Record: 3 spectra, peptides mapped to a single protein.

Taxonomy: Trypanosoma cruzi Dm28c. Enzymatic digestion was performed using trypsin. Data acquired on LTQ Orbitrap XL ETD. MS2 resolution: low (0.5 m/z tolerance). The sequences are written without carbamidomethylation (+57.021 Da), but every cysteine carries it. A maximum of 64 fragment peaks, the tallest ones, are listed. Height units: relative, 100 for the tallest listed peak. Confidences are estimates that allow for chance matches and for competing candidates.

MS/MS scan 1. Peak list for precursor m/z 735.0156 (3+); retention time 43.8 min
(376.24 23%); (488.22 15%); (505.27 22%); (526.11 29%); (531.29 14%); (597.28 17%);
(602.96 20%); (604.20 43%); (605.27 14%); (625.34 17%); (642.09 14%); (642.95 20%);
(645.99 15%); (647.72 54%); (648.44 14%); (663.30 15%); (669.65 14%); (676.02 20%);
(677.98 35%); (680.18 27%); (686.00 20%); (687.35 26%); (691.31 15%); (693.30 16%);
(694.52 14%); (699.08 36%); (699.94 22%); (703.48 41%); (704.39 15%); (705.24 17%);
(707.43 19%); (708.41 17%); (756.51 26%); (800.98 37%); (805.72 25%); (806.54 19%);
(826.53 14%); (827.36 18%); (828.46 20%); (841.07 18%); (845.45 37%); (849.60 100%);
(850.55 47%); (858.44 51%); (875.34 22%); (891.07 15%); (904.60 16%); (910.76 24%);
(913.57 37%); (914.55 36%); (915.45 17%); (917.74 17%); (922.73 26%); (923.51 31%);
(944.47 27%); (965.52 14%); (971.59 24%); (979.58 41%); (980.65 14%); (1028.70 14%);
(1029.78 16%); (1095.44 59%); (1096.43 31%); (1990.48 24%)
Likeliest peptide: M[+15.9949]DDKSVNFAQERYDEIVK
Probability: 0.99
Also possible: -
Fragment ions:
- 849.60: y_14++
- 647.72: y_16+++
- 858.44: b_14++
- 979.58: b_16++
- 800.98: b_13++
- 913.57: y_15++
- 699.08: y_11++
- 756.51: y_12++
- 922.73: y_7 or b_15++
- 805.72: y_13++
- 904.60: y_15-H2O++ or y_7-H2O
- 488.22: y_4 or b_4-H2O
- 1028.70: y_17++

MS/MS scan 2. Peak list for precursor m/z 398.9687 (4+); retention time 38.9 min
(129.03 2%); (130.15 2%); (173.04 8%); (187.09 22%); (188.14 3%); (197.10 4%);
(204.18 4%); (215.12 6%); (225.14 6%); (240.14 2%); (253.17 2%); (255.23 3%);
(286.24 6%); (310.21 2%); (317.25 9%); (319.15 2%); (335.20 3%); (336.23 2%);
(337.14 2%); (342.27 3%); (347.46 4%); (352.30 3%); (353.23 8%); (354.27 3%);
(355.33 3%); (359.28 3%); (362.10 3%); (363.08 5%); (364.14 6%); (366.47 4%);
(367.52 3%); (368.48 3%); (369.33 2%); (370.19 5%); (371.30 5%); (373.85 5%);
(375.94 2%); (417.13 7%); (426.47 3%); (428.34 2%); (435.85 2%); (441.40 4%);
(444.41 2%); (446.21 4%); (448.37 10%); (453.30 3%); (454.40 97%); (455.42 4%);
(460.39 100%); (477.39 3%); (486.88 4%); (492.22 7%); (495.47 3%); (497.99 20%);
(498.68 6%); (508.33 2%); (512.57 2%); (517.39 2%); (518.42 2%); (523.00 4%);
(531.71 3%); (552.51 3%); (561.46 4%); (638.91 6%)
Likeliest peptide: TIEKFEKEAAEIGK
Probability: 0.99
Also possible: -
Fragment ions:
- 460.39: y_12+++
- 454.40: b_4-H2O or y_12-H2O+++
- 187.09: a_2 or y_2-NH3
- 497.99: y_13+++
- 317.25: y_3
- 215.12: b_2
- 446.21: y_4
- 204.18: y_2
- 517.39: y_5

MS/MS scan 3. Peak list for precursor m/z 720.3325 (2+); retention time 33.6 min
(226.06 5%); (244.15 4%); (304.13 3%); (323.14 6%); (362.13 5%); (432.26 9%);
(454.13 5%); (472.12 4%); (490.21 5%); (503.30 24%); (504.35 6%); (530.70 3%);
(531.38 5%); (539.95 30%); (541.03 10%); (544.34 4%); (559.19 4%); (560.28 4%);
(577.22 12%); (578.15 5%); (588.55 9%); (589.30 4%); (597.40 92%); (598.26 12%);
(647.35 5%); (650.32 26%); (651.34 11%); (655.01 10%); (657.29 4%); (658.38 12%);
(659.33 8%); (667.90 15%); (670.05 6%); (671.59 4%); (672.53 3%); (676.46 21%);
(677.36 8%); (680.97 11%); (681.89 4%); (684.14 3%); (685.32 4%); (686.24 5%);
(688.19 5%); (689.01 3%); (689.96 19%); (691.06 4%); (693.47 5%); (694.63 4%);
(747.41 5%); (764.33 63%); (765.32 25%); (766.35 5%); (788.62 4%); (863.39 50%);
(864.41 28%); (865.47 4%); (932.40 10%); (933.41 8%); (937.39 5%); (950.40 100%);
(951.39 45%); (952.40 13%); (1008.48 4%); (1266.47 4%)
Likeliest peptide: MDDKSVNFAQER
Probability: 0.99
Also possible: -
Fragment ions:
- 950.40: y_8
- 597.40: y_10++
- 764.33: y_6
- 863.39: y_7
- 951.39: y_8 isotope
- 539.95: y_9++
- 864.41: y_7 isotope
- 650.32: y_5
- 765.32: y_6 isotope
- 503.30: y_4
- 676.46: b_6
- 658.38: b_6-H2O
- 577.22: b_5
- 651.34: y_5 isotope
- 932.40: y_8-H2O
- 655.01: y_11++
- 432.26: y_3
- 677.36: b_6 isotope
- 504.35: y_4 isotope
- 937.39: b_8
- 490.21: b_4
- 362.13: b_3
- 747.41: y_6-NH3
- 578.15: b_5 isotope
- 559.19: b_5-H2O
- 1008.48: b_9
- 472.12: b_4-H2O
- 304.13: y_2

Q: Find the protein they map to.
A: Elongation factor 1-alpha (Ef-1-alpha) (TCDM_04654, V5DGZ5).

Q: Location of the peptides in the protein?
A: TIEKFEKEAAEIGK (38-51), MDDKSVNFAQER (155-166), MDDKSVNFAQERYDEIVK (155-172).

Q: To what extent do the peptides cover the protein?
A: 32 of its 716 residues (4%).